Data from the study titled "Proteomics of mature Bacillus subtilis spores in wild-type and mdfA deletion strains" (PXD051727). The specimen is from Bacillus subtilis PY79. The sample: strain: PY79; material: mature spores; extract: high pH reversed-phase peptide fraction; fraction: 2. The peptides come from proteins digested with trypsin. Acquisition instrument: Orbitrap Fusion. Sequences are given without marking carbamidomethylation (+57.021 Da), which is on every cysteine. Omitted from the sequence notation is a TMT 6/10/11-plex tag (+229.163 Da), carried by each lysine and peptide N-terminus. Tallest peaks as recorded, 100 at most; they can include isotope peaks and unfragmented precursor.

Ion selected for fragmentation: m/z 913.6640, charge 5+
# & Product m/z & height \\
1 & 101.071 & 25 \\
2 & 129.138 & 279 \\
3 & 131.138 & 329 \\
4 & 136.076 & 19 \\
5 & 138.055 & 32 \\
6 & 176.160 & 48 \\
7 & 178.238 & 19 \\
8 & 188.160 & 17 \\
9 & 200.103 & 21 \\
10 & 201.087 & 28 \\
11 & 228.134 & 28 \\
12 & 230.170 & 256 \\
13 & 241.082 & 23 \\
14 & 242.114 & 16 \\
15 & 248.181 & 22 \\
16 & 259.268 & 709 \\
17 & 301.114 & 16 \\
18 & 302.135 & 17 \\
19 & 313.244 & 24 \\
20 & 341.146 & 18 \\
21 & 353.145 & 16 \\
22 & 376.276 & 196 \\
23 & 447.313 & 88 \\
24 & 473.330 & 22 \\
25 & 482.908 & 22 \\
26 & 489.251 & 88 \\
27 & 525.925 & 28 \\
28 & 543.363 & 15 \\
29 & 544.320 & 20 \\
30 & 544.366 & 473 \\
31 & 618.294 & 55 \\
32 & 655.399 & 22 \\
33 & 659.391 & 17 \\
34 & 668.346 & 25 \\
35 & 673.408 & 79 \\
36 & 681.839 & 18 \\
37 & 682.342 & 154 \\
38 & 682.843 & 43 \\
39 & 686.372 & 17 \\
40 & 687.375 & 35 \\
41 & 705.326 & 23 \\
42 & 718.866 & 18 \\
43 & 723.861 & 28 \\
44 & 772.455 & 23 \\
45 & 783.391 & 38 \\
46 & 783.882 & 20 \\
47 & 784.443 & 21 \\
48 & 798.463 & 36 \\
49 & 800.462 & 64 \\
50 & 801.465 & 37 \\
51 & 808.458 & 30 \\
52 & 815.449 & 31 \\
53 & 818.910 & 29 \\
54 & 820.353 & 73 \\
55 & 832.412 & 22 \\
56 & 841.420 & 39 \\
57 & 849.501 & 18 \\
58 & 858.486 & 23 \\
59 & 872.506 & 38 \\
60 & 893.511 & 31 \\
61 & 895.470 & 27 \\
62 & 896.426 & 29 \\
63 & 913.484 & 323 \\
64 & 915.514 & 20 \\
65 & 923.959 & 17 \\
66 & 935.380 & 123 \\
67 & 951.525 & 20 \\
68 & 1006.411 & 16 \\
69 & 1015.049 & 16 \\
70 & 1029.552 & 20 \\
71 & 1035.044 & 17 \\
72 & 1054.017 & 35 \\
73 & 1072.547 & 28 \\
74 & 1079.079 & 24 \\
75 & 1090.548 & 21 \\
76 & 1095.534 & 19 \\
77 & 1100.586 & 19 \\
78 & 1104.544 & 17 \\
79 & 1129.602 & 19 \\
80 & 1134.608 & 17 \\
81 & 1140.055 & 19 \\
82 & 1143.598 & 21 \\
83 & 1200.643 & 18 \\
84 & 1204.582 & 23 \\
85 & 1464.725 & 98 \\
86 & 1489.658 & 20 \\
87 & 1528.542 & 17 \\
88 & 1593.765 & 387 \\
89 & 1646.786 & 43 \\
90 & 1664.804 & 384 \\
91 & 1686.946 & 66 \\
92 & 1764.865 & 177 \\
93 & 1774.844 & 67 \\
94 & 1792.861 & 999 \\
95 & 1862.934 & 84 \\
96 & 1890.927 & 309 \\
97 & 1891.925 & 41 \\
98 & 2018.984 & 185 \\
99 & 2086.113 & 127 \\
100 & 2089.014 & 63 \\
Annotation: 376.276 y1, 447.313 y2, 544.366 y3, 673.408 y4, 872.506 y6, 1129.602 y8, 808.458 y10++, 1686.946 y11, 893.511 y12++, 1015.049 y14++, 2086.113 y15, 1079.079 y16++, 1143.598 y17++, 489.251 b3, 618.294 b4, 705.326 b5, 820.353 b6, 935.380 b7, 1006.411 b8, 682.342 b9++, 1464.725 b10, 1593.765 b11, 1664.804 b12, 1792.861 b13, 1054.017 b16++, 1104.544 b17++, 1140.055 b18++, 1204.582 b19++, 655.399 y4-H2O, 784.443 y5-NH3, 1035.044 y15-NH3++, 1134.608 y17-H2O++, 723.861 b10-H2O++, 1646.786 b12-H2O, 1774.844 b13-H2O, 2089.014 b16-H2O, 1095.534 b17-H2O++, 1764.865 a13, 200.103 int AQ, 201.087 int EA, 228.134 int QV, 301.114 int GQD, 302.135 int TEA, 659.391 int AKTE, 101.071 Imm-Q, 230.170 tag ion, 129.138 reporter ion, 131.138 reporter ion, 682.843 b9++ iso1
Ranking: {"GSDESDDAKTEAQVQSTAEAGQDVAKEEQAQEPAK": "99%"}
Modifications: only the fixed ones
Calculated mass: 4563.2872 Da
Precursor mass error: -0.8 ppm
Matched intensity: 65%
Bonds covered: 26 of 34
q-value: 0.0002
Protein match: Dihydrolipoyllysine-residue acetyltransferase component of pyruvate dehydrogenase complex (pdhC, P21883)
Taxon: Bacillus subtilis